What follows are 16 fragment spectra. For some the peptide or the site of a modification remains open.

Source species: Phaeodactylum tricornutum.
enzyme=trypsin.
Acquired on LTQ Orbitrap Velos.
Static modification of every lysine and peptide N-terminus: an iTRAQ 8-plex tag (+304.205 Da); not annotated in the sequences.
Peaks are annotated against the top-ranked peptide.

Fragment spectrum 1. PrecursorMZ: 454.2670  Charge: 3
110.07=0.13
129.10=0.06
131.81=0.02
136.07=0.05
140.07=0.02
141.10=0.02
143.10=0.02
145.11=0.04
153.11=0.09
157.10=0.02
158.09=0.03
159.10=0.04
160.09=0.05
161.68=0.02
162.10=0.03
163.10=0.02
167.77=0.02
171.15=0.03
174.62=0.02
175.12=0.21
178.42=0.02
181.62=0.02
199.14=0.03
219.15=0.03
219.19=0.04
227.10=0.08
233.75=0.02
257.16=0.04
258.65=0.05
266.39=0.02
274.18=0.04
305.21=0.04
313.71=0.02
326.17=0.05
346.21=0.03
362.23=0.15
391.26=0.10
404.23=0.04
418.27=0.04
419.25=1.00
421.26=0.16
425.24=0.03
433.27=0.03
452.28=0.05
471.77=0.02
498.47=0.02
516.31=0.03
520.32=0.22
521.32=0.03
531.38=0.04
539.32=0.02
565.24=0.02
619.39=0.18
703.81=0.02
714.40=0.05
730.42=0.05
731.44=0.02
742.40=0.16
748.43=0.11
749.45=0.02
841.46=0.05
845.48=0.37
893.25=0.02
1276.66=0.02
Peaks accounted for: 175.12 [y1 +R] | 274.18 [y2 +V] | 421.26 [y3 +F] | 520.32 [y4 +V] | 619.39 [y5 +V] | 748.43 [y6 +Q(deam)] | 845.48 [y7 +P] | 471.77 [y8(2+) +P] | 362.23 [b1 +G] | 419.25 [b2 +G] | 516.31 [b3 +P] | 742.40 [b5 +PQ(deam)] | 841.46 [b6 +V] | 158.09 [y1-NH3] | 257.16 [y2-NH3] | 404.23 [y3-NH3] | 391.26 [a2] | 171.15 [internal VV-CO] | 199.14 [internal VV] | 227.10 [internal PQ(deam)] | 326.17 [internal PQ(deam)V] | 346.21 [internal VVF]
Assignment: GGPPQ(deam)VVFVR, probability 0.99

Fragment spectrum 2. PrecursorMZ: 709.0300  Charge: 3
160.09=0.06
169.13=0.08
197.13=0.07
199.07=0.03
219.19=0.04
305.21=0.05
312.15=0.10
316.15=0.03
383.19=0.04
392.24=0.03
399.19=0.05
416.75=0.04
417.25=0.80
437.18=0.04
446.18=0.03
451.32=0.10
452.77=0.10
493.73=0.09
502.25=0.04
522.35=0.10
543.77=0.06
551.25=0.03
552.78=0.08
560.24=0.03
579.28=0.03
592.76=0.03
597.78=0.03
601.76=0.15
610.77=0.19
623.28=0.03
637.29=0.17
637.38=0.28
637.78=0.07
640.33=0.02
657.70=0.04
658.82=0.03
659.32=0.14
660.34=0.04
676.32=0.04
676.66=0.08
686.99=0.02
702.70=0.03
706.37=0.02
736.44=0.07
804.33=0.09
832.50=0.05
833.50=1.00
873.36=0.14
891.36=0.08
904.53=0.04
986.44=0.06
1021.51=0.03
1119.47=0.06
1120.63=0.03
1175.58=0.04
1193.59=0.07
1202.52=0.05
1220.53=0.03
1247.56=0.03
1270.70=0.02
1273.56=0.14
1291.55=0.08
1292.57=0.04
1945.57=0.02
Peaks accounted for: 451.32 [y1 +K] | 522.35 [y2 +A] | 637.38 [y3 +N(deam)] | 736.44 [y4 +V] | 833.50 [y5 +P] | 417.25 [y5(2+)] | 904.53 [y6 +A] | 452.77 [y6(2+)] | 1120.63 [y8 +DT] | 392.24 [b1 +S] | 804.33 [b5] | 891.36 [b6 +S] | 1119.47 [b8 +LD] | 1220.53 [b9 +T] | 1291.55 [b10 +A] | 706.37 [b5-H3PO4] | 873.36 [b6-H2O] | 986.44 [b7-H2O] | 1021.51 [b8-H3PO4] | 1202.52 [b9-H2O] | 1193.59 [b10-H3PO4] | 1273.56 [b10-H2O] | 702.70 [parent-H2O(3+)] | 312.15 [internal PVN(deam)] | 305.21 [cleaved tag]
Assignment: SS(ph)SSASLDTAPVN(deam)AK selected as M+1, probability 0.90

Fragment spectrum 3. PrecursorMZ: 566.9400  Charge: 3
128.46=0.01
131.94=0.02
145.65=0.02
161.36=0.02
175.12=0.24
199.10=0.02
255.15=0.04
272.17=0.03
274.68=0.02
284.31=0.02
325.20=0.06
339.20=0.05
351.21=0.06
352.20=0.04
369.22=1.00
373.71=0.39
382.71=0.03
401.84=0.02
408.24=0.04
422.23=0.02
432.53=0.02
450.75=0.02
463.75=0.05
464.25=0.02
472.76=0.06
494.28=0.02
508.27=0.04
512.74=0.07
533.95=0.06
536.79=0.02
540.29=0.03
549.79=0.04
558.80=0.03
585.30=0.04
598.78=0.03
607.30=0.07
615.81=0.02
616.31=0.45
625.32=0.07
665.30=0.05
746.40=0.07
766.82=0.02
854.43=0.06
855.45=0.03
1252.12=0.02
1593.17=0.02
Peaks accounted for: 175.12 [y1 +R] | 272.17 [y2 +P] | 369.22 [y3 +P] | 585.30 [y5 +TD] | 854.43 [y8 +PTA] | 274.68 [b2(2+) +RS] | 339.20 [b3(2+) +E] | 665.30 [b9(2+)] | 255.15 [y2-NH3] | 351.21 [y3-H2O] | 352.20 [y3-NH3] | 746.40 [b4-H3PO4] | 373.71 [b4-H3PO4(2+)] | 422.23 [b5-H3PO4(2+)] | 472.76 [b6-H3PO4(2+)] | 512.74 [b6-H2O(2+)] | 508.27 [b7-H3PO4(2+)] | 558.80 [b8-H3PO4(2+)] | 598.78 [b8-H2O(2+)] | 616.31 [b9-H3PO4(2+)] | 533.95 [parent-H3PO4(3+)]
Assignment: RSES(ph)PTATDPPR selected as M+1, probability 0.99

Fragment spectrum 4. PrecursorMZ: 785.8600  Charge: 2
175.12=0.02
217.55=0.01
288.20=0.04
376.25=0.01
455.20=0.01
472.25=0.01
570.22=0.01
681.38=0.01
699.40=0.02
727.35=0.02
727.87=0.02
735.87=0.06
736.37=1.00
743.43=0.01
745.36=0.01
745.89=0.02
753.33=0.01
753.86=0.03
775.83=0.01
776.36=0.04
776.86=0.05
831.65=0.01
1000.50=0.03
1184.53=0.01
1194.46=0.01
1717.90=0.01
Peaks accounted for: 175.12 [y1 +R] | 288.20 [y2 +I] | 455.20 [y3 +S(ph)] | 570.22 [y4 +D] | 1194.46 [y10] | 376.25 [b1 +A] | 699.40 [b4 +SHV] | 1000.50 [b7 +GED] | 472.25 [y4-H3PO4] | 1184.53 [b9-H3PO4] | 736.37 [parent-H3PO4(2+)] | 776.36 [parent-H2O(2+)] | 776.86 [parent-NH3(2+)]
Assignment: ASHVGEDDS(ph)IR selected as M+1, probability 0.99

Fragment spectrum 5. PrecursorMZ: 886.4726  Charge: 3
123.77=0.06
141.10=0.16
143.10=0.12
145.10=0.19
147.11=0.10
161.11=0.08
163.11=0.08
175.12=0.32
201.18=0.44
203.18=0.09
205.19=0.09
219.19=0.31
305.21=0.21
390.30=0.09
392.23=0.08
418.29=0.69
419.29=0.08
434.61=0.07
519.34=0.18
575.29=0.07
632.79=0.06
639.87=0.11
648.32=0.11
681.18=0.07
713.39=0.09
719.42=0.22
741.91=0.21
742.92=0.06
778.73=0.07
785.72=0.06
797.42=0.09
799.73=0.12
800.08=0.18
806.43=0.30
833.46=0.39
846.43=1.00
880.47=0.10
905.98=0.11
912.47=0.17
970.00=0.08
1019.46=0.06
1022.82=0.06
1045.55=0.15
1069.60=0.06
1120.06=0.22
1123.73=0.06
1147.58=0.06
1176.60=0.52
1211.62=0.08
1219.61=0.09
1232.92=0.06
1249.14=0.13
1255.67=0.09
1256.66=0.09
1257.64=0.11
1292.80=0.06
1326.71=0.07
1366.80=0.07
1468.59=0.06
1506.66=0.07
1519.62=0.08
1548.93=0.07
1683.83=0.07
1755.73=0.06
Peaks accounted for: 175.12 [y1 +R] | 648.32 [y6] | 846.43 [y8 +PT] | 639.87 [y9(2+) +K] | 713.39 [y10(2+) +F] | 741.91 [y11(2+) +G] | 806.43 [y12(2+) +E] | 912.47 [y14(2+) +PD] | 1120.06 [y18(2+)] | 418.29 [b1 +I] | 519.34 [b2 +T] | 719.42 [b4 +AE] | 833.46 [b5 +N] | 1045.55 [b7 +PD] | 905.98 [b11(2+)] | 797.42 [y12-H2O(2+)] | 390.30 [a1] | 880.47 [parent-NH3(3+)] | 305.21 [cleaved tag]
Assignment: ITAENPDEGFKPTSGSIER selected as M+1, probability 0.99

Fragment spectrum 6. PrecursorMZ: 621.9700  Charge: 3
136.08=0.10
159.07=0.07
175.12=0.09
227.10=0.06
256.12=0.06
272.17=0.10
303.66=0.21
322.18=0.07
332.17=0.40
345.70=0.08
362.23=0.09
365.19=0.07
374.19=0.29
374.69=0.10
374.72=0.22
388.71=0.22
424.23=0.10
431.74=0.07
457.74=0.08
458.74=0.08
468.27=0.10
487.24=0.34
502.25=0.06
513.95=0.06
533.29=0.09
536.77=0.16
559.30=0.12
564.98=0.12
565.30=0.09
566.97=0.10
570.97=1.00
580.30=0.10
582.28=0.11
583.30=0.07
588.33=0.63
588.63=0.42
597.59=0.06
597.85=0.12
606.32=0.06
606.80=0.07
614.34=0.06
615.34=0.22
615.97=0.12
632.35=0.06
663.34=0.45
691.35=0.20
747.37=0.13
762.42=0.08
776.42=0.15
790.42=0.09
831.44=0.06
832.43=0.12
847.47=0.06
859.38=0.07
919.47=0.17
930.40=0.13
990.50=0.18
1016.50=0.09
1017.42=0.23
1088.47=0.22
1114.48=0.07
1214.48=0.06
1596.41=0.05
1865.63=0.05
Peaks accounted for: 175.12 [y1 +R] | 362.23 [b1 +G] | 606.32 [b3 +PM(ox)] | 663.34 [b4 +G] | 776.42 [b5 +L] | 847.47 [b6 +A] | 632.35 [y5-H3PO4] | 831.44 [y7-H3PO4] | 580.30 [y11-H3PO4(2+)] | 615.97 [parent-NH3(3+)]
Assignment: GPM(ox)GLASAQQS(ph)FLR selected as M+1, probability 0.35 or GPM(ox)GLAS(ph)AQ(deam)QSFLR, probability 0.25 or GPM(ox)GLAS(ph)AQQ(deam)SFLR, probability 0.10 or GPM(ox)GLAS(ph)AQQSFLR selected as M+1, probability 0.05 or other, probability 0.25

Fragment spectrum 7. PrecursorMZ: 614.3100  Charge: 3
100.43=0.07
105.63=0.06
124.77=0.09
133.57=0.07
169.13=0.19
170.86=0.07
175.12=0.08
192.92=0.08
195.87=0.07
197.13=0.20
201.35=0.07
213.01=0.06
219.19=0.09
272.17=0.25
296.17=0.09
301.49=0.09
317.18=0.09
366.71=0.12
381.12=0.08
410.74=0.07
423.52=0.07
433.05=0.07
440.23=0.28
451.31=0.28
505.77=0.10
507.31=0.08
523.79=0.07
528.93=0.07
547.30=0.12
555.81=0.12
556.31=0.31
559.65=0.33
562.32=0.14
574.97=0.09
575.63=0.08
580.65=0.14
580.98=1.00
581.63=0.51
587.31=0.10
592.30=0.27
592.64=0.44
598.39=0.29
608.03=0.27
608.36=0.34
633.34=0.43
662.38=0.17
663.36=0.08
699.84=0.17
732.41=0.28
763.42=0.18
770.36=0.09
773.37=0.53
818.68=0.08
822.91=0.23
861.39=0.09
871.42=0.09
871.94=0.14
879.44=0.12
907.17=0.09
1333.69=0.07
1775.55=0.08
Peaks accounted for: 175.12 [y1 +R] | 272.17 [y2 +P] | 861.39 [y7] | 562.32 [b3 +ADA] | 633.34 [b4 +A] | 732.41 [b5 +V] | 879.44 [b6 +M(ox)] | 296.17 [y5-H3PO4(2+)] | 662.38 [y6-H3PO4] | 763.42 [y7-H3PO4] | 580.98 [parent-H3PO4(3+)] | 592.30 [parent-CH4SO(3+)] | 592.64 [parent-CH4SO(3+) M+1]
Assignment: ADAAVM(ox)VTAS(ph)HLPR selected as M+2, probability 0.75 or other, probability 0.25

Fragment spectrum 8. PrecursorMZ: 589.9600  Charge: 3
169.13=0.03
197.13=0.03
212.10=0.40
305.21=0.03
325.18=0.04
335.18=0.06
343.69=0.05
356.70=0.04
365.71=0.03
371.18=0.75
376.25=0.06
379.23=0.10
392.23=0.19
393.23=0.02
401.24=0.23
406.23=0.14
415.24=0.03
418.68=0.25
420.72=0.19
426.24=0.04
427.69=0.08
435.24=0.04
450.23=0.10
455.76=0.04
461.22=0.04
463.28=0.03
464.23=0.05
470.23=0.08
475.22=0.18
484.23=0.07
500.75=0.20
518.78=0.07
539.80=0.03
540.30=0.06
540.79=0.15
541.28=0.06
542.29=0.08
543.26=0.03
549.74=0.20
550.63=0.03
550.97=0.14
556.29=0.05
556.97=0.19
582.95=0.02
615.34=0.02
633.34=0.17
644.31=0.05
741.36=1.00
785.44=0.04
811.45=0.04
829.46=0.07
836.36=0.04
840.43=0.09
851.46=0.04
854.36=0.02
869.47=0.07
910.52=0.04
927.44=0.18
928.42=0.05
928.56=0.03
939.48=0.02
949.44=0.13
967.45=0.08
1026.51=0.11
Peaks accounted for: 543.26 [y5] | 644.31 [y6 +T] | 741.36 [y7 +P] | 371.18 [y7(2+)] | 840.43 [y8 +V] | 420.72 [y8(2+)] | 518.78 [y10(2+) +PV] | 376.25 [b1 +A] | 463.28 [b2 +S] | 927.44 [b6] | 1026.51 [b7 +V] | 633.34 [b4-H3PO4] | 556.97 [parent-H3PO4(3+)] | 169.13 [internal PV-CO] | 197.13 [internal PV]
Assignment: ASTS(ph)PVVPTGHSSR selected as M+1, probability 0.70 or AST(ph)SPVVPTGHSSR selected as M+1, probability 0.15 or other, probability 0.15

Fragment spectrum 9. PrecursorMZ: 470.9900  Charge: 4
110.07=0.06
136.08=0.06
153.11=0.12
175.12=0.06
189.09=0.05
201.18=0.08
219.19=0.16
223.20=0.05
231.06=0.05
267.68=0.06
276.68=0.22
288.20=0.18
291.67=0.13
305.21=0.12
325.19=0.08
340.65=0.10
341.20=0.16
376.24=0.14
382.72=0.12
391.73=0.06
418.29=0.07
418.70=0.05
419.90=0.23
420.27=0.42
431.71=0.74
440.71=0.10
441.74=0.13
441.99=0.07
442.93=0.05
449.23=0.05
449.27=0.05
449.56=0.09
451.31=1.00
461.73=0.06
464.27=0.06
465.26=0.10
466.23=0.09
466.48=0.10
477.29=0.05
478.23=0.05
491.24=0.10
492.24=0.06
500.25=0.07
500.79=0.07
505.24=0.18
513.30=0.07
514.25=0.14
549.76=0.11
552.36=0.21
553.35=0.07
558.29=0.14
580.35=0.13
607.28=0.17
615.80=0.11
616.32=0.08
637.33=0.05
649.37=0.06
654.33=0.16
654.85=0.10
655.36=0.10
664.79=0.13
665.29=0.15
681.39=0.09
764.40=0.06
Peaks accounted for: 451.31 [y1 +K] | 552.36 [y2 +T] | 276.68 [y2(2+)] | 376.24 [b1 +A] | 513.30 [b2 +H] | 340.65 [b3(2+) +S(ph)] | 440.71 [b5(2+) +VT] | 514.25 [b6(2+) +F] | 549.76 [b7(2+) +A] | 607.28 [b8(2+) +D] | 664.79 [b9(2+) +D] | 267.68 [y2-H2O(2+)] | 649.37 [y3-H2O] | 325.19 [y3-H2O(2+)] | 764.40 [y4-H2O] | 291.67 [b3-H3PO4(2+)] | 681.39 [b4-H3PO4] | 341.20 [b4-H3PO4(2+)] | 391.73 [b5-H3PO4(2+)] | 431.71 [b5-H2O(2+)] | 465.26 [b6-H3PO4(2+)] | 505.24 [b6-H2O(2+)] | 558.29 [b8-H3PO4(2+)] | 615.80 [b9-H3PO4(2+)] | 466.23 [parent-H2O(4+)] | 466.48 [parent-NH3(4+)] | 231.06 [internal DD] | 110.07 [imm H] | 305.21 [cleaved tag] | 665.29 [b9(2+) M+1]
Assignment: AHS(ph)VTFADDTK selected as M+1, probability 0.99

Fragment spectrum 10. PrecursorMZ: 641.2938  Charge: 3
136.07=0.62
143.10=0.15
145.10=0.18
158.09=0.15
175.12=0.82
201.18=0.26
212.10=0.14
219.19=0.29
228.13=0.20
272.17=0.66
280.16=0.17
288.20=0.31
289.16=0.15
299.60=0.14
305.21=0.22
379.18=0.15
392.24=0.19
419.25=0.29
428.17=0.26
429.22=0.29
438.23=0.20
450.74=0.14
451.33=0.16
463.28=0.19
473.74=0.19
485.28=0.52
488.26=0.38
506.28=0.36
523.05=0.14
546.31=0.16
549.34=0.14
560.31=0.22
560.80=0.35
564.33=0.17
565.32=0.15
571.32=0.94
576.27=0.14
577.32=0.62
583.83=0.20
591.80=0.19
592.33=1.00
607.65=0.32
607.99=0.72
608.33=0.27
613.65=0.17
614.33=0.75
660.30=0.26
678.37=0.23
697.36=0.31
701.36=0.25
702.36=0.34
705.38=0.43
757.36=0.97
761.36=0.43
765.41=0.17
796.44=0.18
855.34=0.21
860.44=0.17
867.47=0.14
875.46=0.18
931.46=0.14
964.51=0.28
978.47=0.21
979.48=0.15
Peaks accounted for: 175.12 [y1 +R] | 272.17 [y2 +P] | 855.34 [y7] | 428.17 [y7(2+)] | 392.24 [b1 +S] | 463.28 [b2 +A] | 564.33 [b3 +T] | 678.37 [b4 +N] | 765.41 [b5 +S] | 158.09 [y1-NH3] | 488.26 [y4-H3PO4] | 757.36 [y7-H3PO4] | 379.18 [y7-H3PO4(2+)] | 546.31 [b3-H2O] | 978.47 [b8-H2O]
Assignment: SATNSSGSAPGN(deam)FS(ph)PR, probability 0.85 or other, probability 0.15

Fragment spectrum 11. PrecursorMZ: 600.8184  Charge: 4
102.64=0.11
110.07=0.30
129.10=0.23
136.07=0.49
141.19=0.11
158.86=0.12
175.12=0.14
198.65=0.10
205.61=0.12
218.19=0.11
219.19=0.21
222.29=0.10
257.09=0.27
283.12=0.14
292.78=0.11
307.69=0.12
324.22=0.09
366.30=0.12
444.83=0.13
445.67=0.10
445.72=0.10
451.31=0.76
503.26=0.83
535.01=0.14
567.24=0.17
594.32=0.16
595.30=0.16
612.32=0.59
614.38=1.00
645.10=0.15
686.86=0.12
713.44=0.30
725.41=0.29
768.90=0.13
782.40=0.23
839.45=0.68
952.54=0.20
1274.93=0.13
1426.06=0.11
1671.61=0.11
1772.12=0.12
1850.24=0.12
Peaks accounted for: 451.31 [y1 +K] | 614.38 [y2 +Y] | 307.69 [y2(2+)] | 713.44 [y3 +V] | 612.32 [b3 +GSY] | 725.41 [b4 +L] | 839.45 [b5 +N] | 594.32 [b3-H2O] | 136.07 [imm Y]
Assignment: GSYLNITAGTM(ox)EEVYK, probability 0.70 or GSYLNVTAATM(ox)EEVYK, probability 0.20

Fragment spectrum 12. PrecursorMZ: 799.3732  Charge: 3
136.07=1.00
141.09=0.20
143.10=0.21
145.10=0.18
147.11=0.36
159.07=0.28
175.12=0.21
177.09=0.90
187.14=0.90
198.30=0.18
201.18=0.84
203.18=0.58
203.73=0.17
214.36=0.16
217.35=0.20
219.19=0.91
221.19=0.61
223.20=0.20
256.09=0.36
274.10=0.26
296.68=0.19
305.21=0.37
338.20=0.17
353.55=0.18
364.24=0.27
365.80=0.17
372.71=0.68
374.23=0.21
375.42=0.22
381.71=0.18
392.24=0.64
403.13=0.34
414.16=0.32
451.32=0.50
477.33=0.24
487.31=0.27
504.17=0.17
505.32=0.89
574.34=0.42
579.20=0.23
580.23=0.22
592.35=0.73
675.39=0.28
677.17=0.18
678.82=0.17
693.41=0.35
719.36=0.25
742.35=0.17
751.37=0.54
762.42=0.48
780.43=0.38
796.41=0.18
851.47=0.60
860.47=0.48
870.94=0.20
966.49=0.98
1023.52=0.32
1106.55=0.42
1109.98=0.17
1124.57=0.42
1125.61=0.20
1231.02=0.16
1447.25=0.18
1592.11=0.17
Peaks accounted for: 177.09 [y2 +TG] | 677.17 [y6] | 392.24 [b1 +S] | 505.32 [b2 +I] | 592.35 [b3 +S] | 693.41 [b4 +T] | 780.43 [b5 +S] | 851.47 [b6 +A] | 966.49 [b7 +D] | 1023.52 [b8 +G] | 1124.57 [b9 +T] | 860.47 [b11(2+) +YK] | 159.07 [y2-H2O] | 274.10 [y3-H2O] | 579.20 [y6-H3PO4] | 487.31 [b2-H2O] | 574.34 [b3-H2O] | 675.39 [b4-H2O] | 762.42 [b5-H2O] | 1106.55 [b9-H2O] | 364.24 [a1] | 477.33 [a2] | 136.07 [imm Y] | 305.21 [cleaved tag]
Assignment: SISTSADGTYKM(ox)T(ph)GDTG, probability 0.90 or SISTSADGTYKM(ox)TGDT(ph)G, probability 0.05

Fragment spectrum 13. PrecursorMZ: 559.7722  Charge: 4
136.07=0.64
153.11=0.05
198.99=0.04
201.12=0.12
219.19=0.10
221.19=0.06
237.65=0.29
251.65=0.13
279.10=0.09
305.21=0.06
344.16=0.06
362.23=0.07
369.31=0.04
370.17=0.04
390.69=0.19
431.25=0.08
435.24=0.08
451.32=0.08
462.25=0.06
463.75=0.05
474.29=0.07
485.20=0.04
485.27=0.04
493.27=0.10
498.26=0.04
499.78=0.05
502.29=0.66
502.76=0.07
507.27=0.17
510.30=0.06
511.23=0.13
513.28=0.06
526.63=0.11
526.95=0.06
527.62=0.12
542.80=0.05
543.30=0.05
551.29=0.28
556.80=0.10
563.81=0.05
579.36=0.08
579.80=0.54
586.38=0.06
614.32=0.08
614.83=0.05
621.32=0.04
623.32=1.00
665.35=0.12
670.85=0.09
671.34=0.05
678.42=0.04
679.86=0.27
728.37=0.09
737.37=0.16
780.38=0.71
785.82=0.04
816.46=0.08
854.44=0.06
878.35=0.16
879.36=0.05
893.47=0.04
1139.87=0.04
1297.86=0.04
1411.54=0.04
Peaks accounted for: 370.17 [y3 +HVD] | 485.20 [y4 +D] | 502.76 [y6(2+) +SK] | 551.29 [y7(2+) +P] | 579.80 [y8(2+) +G] | 623.32 [y9(2+) +S] | 679.86 [y10(2+) +L] | 737.37 [y11(2+) +D] | 854.44 [y13(2+) +AY] | 362.23 [b1 +G] | 878.35 [b5] | 614.32 [y9-H2O(2+)] | 670.85 [y10-H2O(2+)] | 671.34 [y10-NH3(2+)] | 728.37 [y11-H2O(2+)] | 431.25 [b2-H3PO4] | 502.29 [b3-H3PO4] | 665.35 [b4-H3PO4] | 780.38 [b5-H3PO4] | 893.47 [b6-H3PO4] | 201.12 [internal LS] | 279.10 [internal YD] | 136.07 [imm Y] | 305.21 [cleaved tag]
Assignment: GS(ph)AYDLSGPSKDHVD, probability 0.99

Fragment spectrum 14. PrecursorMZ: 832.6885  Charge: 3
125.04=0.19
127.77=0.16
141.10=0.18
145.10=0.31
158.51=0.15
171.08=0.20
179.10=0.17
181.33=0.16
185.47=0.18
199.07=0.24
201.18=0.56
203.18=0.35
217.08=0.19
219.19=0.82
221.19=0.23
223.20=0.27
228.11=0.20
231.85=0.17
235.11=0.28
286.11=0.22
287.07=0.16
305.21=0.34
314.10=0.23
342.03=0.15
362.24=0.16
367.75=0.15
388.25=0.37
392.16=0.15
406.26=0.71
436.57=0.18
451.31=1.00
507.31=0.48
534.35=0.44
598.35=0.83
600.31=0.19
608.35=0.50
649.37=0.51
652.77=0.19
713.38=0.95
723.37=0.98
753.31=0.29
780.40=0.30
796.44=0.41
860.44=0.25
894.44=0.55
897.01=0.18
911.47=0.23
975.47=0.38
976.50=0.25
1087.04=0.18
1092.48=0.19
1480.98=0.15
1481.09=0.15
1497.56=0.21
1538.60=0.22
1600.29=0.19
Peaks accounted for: 451.31 [y1 +K] | 598.35 [y2 +M(ox)] | 713.38 [y3 +D] | 860.44 [y4 +F] | 975.47 [y5 +D] | 406.26 [b1 +T] | 507.31 [b2 +T] | 608.35 [b3 +T] | 723.37 [b4 +N(deam)] | 780.40 [b5 +G] | 894.44 [b6 +N] | 534.35 [y2-CH4SO] | 796.44 [y4-CH4SO] | 911.47 [y5-CH4SO] | 305.21 [cleaved tag]
Assignment: TTTN(deam)GNS(ph)EDDTDFDM(ox)K, probability 0.90

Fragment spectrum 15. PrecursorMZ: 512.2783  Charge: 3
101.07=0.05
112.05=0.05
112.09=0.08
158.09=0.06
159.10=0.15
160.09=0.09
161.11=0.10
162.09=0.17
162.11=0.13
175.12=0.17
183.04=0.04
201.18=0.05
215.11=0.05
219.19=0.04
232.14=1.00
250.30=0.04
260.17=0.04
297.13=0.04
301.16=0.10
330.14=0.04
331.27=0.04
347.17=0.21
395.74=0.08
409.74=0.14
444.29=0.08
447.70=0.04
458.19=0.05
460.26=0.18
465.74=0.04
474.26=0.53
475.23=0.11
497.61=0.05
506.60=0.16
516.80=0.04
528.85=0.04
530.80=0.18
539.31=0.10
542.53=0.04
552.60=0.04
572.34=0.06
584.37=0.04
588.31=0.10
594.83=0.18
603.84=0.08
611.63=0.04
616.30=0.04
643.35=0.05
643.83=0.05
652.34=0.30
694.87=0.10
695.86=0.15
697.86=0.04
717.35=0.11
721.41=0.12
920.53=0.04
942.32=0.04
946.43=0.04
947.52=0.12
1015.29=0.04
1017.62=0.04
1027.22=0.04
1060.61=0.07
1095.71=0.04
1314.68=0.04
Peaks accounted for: 175.12 [y1 +R] | 232.14 [y2 +G] | 347.17 [y3 +N(deam)] | 475.23 [y4 +Q] | 588.31 [y5 +L] | 717.35 [y6 +E] | 409.74 [b4(2+)] | 947.52 [b5 +E] | 474.26 [b5(2+)] | 1060.61 [b6 +L] | 530.80 [b6(2+)] | 594.83 [b7(2+) +Q] | 652.34 [b8(2+) +N(deam)] | 158.09 [y1-NH3] | 215.11 [y2-NH3] | 330.14 [y3-NH3] | 458.19 [y4-NH3] | 572.34 [b2-NH3] | 643.35 [b8-H2O(2+)] | 643.83 [b8-NH3(2+)] | 506.60 [parent-NH3(3+)] | 101.07 [imm Q] | 112.09 [imm R-NH3]
Assignment: RQTQELQN(deam)GR, probability 0.99

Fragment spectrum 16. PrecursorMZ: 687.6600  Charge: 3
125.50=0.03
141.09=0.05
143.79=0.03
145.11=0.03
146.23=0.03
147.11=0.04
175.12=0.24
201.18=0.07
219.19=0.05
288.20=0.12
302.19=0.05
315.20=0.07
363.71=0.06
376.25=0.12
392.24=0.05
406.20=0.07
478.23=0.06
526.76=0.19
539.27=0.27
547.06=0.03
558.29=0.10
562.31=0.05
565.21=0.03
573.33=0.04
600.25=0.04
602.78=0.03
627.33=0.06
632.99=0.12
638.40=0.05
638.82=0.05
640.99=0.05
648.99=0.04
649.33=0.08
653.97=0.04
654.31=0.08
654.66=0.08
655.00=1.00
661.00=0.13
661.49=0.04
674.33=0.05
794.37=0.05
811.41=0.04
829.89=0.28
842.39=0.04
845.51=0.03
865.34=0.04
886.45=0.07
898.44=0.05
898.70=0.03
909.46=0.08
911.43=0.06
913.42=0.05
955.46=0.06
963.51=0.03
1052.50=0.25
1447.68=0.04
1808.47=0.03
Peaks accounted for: 175.12 [y1 +R] | 288.20 [y2 +L] | 811.41 [y6] | 406.20 [y6(2+)] | 898.44 [y7 +S] | 955.46 [y8 +G] | 478.23 [y8(2+)] | 1052.50 [y9 +P] | 526.76 [y9(2+)] | 392.24 [b1 +S] | 794.37 [y6-NH3] | 562.31 [b3-H3PO4] | 842.39 [b5-H2O] | 909.46 [b6-H3PO4]
Assignment: STS(ph)LSM(ox)PGSHQEELR selected as M+2, probability 0.50 or ST(ph)SLSM(ox)PGSHQEELR selected as M+2, probability 0.30 or S(ph)TSLSM(ox)PGSHQEELR selected as M+2, probability 0.05 or STSLS(ph)M(ox)PGSHQEELR selected as M+2, probability 0.05